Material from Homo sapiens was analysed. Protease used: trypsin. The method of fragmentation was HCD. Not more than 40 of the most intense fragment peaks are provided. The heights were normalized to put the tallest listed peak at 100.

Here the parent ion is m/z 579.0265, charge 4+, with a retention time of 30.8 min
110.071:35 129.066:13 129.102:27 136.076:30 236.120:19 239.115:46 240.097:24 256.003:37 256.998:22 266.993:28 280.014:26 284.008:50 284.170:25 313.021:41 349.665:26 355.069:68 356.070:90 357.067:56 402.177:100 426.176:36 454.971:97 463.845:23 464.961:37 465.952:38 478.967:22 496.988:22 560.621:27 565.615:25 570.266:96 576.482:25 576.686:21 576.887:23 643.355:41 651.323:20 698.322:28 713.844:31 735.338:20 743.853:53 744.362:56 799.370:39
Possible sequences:
#1 THYPAQQGEYQTHQPVYHK with an M+1 precursor, 90%
Elemental formula: C104H146N30O31
Theoretical neutral mass: 2311.0770 Da
Intensity explained: 37%
Bond coverage: 7 of 18
Taxon: Homo sapiens
Neutral mass: 2312.077 Da (M+1 peak)
Interpreted peaks:
Imm-H: 110.07
y_1-H2O: 129.10
Imm-Y: 136.08
b_2: 239.12
y_2: 284.17
b_6²⁺: 349.67
b_3: 402.18
b_5: 570.27
y_5: 643.36
b_6: 698.32
y_12-NH3²⁺: 735.34
y_12²⁺: 743.85
y_13-NH3²⁺: 799.37